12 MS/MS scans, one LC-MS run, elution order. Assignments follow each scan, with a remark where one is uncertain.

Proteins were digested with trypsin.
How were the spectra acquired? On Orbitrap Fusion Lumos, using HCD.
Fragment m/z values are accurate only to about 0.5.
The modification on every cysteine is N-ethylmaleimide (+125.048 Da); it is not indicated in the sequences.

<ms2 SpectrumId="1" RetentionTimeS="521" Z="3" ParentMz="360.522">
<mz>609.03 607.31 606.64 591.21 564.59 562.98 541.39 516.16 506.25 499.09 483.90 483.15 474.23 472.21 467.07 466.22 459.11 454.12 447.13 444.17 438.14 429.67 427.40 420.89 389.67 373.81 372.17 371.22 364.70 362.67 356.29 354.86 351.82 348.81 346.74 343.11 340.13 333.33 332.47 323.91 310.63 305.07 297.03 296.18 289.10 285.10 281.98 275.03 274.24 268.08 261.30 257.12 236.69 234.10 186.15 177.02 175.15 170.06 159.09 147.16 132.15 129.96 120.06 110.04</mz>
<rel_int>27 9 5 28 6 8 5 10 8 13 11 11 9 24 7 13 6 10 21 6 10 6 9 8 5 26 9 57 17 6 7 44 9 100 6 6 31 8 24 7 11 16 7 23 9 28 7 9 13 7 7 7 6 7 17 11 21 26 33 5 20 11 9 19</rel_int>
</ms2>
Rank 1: WFHHTPVR
Match confidence: 0.99
Peak annotations: y3 371.22; imm W 159.09; y6++ 373.81; y4 472.21; y1 175.15; y7++ 447.13; imm H 110.04; y5++ or b4++ 305.07; y2 274.24; y3 isotope 372.17; imm F 120.06; y2-NH3 257.12

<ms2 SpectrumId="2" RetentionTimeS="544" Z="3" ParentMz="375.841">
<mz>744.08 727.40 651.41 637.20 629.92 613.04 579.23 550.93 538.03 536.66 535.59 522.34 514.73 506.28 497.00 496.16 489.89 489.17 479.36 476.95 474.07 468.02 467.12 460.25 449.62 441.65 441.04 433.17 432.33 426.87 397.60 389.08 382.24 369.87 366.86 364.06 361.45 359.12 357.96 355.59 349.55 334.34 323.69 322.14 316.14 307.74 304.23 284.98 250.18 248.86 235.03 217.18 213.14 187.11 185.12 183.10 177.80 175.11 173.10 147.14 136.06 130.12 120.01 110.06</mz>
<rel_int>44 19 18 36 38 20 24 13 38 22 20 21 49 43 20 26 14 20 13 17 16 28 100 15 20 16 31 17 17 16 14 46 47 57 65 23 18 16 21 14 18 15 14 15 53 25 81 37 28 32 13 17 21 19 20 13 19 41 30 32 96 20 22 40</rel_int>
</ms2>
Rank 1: unknown

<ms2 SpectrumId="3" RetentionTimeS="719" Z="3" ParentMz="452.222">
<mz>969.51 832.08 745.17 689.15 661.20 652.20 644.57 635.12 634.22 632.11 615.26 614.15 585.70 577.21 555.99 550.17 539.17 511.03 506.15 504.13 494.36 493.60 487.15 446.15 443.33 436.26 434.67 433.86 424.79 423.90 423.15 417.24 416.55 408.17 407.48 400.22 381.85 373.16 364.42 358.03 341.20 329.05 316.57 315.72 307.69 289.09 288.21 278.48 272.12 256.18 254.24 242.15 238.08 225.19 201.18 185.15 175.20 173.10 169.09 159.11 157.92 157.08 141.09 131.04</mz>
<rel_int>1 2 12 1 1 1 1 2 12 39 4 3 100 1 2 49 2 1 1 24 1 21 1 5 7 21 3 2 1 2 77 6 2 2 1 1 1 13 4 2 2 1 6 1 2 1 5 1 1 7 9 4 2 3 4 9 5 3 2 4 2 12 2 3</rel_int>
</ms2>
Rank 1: SPALDSCPQRR
Match confidence: 0.98
Peak annotations: y9++ 585.70; y10+++ 423.15; y8++ 550.17; y7++ 493.60; y6++ 436.26; a2 or y1-H2O 157.08; y10++ 634.22; b2 185.15; b3 256.18; y1 175.20

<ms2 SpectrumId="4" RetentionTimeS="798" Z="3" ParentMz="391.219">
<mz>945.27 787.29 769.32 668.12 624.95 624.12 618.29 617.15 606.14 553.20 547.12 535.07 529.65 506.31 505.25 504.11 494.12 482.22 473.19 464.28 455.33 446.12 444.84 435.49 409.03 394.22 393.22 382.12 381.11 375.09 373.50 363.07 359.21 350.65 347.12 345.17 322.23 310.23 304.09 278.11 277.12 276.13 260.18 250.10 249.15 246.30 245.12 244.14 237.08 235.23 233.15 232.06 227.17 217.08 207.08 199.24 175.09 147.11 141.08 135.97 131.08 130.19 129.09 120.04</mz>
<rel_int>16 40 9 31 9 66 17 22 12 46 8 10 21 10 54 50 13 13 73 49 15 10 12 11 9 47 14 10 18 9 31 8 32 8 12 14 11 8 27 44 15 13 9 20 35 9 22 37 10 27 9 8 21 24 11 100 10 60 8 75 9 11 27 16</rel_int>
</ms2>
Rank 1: LIGTYAAHTPK
Match confidence: 0.99
Peak annotations: a2 199.24; imm Y 135.97; y9++ 473.19; y6 624.12; y1 147.11; y7++ 394.22; y5 553.20; y7 787.29; y2 244.14; y1-H2O 129.09; y10++ 529.65; b2 227.17; y9 945.27; y5++ 277.12; y3 345.17; y4 482.22; y8++ 444.84; y6 isotope 624.95; b6++ 310.23

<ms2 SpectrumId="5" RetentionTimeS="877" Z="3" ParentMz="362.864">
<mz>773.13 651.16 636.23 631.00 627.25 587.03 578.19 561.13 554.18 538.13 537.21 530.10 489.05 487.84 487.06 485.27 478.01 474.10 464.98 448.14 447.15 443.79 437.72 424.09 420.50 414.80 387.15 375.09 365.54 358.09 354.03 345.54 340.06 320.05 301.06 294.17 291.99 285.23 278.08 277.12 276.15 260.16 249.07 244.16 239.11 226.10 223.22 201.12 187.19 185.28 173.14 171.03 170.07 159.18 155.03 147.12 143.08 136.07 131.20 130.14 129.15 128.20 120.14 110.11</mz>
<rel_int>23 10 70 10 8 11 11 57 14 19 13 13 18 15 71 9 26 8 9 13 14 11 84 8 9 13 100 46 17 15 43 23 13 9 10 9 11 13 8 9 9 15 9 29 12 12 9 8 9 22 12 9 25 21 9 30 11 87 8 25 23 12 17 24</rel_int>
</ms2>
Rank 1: IVTHFMNPK
Match confidence: 0.99
Peak annotations: y6++ 387.15; y7++ 437.72; y8++ 487.06; y5 636.23; y1 147.12; y2 244.16; imm H 110.11; y4 489.05; imm F 120.14; y3 358.09; b4++ or y2-H2O 226.10

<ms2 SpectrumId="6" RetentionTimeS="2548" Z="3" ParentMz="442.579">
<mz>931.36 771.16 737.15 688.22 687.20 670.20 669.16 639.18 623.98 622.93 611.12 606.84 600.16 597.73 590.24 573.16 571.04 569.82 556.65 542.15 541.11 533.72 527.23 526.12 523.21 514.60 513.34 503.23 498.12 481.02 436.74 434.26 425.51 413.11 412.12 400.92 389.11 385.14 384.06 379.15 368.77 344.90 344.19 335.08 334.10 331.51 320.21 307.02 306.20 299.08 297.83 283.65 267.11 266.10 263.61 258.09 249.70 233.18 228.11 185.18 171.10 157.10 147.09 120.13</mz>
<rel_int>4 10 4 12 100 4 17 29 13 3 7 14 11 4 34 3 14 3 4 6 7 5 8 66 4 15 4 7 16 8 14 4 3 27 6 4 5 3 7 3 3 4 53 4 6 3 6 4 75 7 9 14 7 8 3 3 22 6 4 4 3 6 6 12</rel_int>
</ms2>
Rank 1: GAHFILPSNIEK
Match confidence: 0.99
Peak annotations: y6 687.20; b5 or b10++ 526.12; y6++ 344.19; y5 590.24; b6 639.18; b4 413.11; a5 498.12; parent-H2O+++ 436.74; imm F 120.13; y6 isotope 688.22; b3 266.10; y4 503.23; b8++ 412.12; y1 147.09; b6++ 320.21; y3 389.11; y5-NH3 573.16; b5++ 263.61; y2-H2O 258.09; b7++ 368.77

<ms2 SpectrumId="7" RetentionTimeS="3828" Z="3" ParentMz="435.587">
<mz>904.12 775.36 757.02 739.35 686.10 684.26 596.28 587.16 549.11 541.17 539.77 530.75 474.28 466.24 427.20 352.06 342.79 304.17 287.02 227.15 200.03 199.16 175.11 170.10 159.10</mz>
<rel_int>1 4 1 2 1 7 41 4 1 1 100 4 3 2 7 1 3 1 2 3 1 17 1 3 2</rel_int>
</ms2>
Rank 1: LIFRPEFLNR
Match confidence: 0.98
Peak annotations: y8++ 539.77; y9++ 596.28; a2 199.16; y6 775.36; y8-H2O++ 530.75; b2 227.15; y1 175.11

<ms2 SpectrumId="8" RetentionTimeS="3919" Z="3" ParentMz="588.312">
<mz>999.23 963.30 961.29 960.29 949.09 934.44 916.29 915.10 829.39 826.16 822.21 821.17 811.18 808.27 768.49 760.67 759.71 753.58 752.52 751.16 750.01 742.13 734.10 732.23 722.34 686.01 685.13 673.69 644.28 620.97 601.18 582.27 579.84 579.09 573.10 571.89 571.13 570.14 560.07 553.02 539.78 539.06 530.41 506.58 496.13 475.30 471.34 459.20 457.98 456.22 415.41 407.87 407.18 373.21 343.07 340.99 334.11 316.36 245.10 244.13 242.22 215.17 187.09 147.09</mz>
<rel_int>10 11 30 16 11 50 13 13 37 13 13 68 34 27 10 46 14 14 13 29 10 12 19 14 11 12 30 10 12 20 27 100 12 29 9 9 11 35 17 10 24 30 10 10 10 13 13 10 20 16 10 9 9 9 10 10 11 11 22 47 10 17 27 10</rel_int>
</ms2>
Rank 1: EIGRYPLISLDEETK
Match confidence: 0.95
Peak annotations: parent-H2O+++ 582.27; y7 821.17; y8 934.44; y13++ 760.67; b7 829.39; b5-H2O 601.18; y6 734.10; b4 456.22; y12++ 732.23; y7 isotope 822.21; y1 147.09; b7++ 415.41

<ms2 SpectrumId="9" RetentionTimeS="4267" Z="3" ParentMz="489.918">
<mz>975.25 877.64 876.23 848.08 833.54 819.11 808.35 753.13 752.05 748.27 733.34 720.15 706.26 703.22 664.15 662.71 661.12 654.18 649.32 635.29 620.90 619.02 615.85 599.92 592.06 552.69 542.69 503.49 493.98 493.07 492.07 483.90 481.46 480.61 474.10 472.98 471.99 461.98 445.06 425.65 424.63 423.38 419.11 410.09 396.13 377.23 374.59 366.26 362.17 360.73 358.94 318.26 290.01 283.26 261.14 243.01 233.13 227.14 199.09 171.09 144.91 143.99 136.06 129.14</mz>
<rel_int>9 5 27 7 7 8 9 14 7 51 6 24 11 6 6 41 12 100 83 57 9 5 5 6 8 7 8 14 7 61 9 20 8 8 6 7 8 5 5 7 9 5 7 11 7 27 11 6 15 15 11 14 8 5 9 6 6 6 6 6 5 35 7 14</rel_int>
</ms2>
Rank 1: unidentified

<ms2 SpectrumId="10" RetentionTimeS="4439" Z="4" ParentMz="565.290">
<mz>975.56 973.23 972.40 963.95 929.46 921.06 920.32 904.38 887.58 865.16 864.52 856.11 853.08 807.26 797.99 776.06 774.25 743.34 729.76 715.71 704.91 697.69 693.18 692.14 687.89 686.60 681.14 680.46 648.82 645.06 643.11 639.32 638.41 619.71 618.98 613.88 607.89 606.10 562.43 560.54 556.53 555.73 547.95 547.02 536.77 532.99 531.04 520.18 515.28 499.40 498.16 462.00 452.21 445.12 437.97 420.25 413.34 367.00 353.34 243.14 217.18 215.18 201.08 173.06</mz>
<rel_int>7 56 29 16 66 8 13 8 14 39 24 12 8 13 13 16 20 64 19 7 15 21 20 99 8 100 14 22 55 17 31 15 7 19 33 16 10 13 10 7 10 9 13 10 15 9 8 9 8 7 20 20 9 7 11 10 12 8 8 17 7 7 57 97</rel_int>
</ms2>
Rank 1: TVISEDQTFLEGIHEIRDR
Match confidence: 0.98
Peak annotations: a2 173.06; y15++ 929.46; y12++ 743.34; b2 201.08; y16++ 973.23; y14++ 865.16; y10++ 619.71; y6++ or y10+++ 413.34

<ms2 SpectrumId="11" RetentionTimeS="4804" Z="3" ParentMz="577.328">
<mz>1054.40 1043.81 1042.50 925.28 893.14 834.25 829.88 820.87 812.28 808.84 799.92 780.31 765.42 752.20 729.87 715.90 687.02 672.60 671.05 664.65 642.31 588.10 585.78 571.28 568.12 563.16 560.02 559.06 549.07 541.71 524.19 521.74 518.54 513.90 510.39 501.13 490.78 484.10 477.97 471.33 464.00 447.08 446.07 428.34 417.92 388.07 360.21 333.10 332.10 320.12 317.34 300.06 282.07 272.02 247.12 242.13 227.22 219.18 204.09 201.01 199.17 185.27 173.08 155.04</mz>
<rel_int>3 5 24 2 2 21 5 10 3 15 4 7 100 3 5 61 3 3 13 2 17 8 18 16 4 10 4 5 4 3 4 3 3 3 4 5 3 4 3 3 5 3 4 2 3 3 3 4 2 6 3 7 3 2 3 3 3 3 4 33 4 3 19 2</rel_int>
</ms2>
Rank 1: AEVFLKPEEVSLAIGK
Match confidence: 0.99
Peak annotations: y14++ 765.42; y13++ 715.90; b2 201.01; y10 1042.50; a2 173.08; y11++ 585.78; y12++ 642.31; y15-H2O++ 820.87; b10-H2O++ or b10-NH3++ 563.16; b3 300.06; y15++ 829.88; y2 204.09; y10++ 521.74; b3-H2O 282.07

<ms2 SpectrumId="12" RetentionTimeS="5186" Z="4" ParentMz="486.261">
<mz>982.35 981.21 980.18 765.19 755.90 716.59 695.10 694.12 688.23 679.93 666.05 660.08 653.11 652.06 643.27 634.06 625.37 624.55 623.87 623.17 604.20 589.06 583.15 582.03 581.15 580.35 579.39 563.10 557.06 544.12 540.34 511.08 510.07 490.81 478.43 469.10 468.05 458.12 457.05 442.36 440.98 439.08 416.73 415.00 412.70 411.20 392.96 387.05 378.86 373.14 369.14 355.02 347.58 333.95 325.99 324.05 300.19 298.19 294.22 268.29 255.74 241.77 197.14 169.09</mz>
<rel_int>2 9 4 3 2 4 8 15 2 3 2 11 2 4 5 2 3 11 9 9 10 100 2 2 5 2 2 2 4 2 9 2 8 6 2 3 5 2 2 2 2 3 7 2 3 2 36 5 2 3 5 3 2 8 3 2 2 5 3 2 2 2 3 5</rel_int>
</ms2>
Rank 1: MGHIALAAPVSHIWYFK isolated at M+1
Match confidence: 0.90
Peak annotations: y9++ 589.06; y9+++ 392.96; b7 694.12; y11++ 660.08; y10++ 624.55; y16+++ 604.20; b6 623.17; y8++ 540.34; b7 isotope 695.10; b5 510.07; y4 643.27; b3 325.99; y2 294.22; b8 765.19; y3 457.05; b5 isotope 511.08